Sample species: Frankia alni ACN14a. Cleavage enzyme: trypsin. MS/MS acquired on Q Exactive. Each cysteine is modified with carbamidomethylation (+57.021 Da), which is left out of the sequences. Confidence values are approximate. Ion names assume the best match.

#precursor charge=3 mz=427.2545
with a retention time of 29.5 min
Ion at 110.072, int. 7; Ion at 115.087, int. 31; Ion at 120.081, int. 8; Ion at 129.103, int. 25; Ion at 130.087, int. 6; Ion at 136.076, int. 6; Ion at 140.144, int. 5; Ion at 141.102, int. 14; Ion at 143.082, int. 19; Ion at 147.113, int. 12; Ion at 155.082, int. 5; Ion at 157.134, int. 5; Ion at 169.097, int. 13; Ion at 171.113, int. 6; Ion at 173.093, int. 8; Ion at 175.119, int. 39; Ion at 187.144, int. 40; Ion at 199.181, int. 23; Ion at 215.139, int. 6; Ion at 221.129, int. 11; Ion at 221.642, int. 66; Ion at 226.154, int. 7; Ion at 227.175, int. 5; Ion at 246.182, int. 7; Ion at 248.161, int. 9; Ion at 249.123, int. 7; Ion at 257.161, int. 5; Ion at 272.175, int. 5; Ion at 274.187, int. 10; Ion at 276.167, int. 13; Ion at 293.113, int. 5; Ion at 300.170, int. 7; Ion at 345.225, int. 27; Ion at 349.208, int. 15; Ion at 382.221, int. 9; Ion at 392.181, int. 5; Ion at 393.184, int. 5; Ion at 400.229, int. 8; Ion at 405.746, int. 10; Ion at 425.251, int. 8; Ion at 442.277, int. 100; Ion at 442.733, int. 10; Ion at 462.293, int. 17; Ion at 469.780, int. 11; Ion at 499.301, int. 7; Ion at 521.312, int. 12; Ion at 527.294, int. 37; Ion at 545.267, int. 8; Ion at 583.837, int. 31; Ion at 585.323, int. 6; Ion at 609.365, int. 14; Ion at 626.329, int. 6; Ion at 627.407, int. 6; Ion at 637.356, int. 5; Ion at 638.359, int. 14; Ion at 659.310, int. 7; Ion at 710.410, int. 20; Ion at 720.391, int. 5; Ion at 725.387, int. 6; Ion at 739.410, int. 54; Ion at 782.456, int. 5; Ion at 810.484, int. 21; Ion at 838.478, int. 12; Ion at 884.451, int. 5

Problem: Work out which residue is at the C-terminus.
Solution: That is arginine (R).

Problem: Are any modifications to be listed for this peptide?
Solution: The answer is no.

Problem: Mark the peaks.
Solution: 141.102 (internal PA-CO), 155.082 (internal PG), 169.097 (internal PA), 171.113 (internal AV), 175.119 (y1), 199.181 (a2), 221.642 (y4 2+), 227.175 (b2), 257.161 (y2-NH3), 274.187 (y2), 345.225 (y3), 425.251 (y4-NH3), 442.277 (y4), 469.780 (y9 2+), 521.312 (internal PGVPAV), 527.294 (y10 2+), 583.837 (y11 2+), 739.410 (b7), 782.456 (y8), 810.484 (a8), 838.478 (b8)

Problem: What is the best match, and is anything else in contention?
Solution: LLDRSPGVPAVR [confident]